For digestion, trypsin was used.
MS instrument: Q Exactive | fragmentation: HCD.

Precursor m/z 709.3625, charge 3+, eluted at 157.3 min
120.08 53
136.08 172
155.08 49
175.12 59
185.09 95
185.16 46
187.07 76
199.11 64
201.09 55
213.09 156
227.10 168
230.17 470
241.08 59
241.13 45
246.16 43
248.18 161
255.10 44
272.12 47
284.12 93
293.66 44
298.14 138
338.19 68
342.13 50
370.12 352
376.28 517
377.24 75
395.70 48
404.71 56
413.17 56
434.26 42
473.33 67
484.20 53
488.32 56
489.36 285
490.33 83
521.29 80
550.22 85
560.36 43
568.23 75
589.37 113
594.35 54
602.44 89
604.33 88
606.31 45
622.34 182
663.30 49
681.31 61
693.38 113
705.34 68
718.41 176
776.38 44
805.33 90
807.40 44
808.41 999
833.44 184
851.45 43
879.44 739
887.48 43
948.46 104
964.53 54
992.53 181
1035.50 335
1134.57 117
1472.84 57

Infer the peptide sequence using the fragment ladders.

The precursor has m/z 709.3625 and charge 3+, which gives a neutral mass of 2125.066 Da.

Series: y; read from: C-terminus; start: water plus a proton (19.018):
y? 488.32: +469.30 = an open gap
y? 589.37: +101.05 = T
y? 718.41: +129.04 = E
y? 833.44: +115.03 = D
y? 948.46: +115.02 = D
y? 1035.50: +87.04 = S
y? 1134.57: +99.07 = V
Last y ion to MH+: 991.50 = an open gap

Starting from a proton (1.007), the b series reads from the N-terminus:
b1 377.24: +376.23 = F with the terminal +229.16
b2 434.26: +57.02 = G
b3 521.29: +87.03 = S
b4 622.34: +101.05 = T
b5 693.38: +71.04 = A
b6 808.41: +115.03 = D
b7 879.44: +71.03 = A
b8 992.53: +113.09 = L/I

Partial sequence: [TMT6plex]-FGSTADALVSDDET<469.30>. Leu and Ile weigh the same, so both are written L.

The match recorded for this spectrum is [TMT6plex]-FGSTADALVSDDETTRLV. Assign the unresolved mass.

Gap 469.30 -> TRLV (469.301)
Calculated mass 2125.074 Da; observed 2125.066 Da.

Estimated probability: 0.99
Ions assigned: 120.08 (Imm-F) | 187.07 (int AD) | 230.17 (cleaved tag) | 377.24 (b1) | 434.26 (b2) | 488.32 (y4) | 521.29 (b3) | 589.37 (y5) | 594.35 (a4) | 604.33 (b4-H2O) | 622.34 (b4) | 693.38 (b5) | 718.41 (y6) | 808.41 (b6) | 833.44 (y7) | 851.45 (a7) | 879.44 (b7) | 948.46 (y8) | 964.53 (a8) | 992.53 (b8) | 1035.50 (y9) | 1134.57 (y10)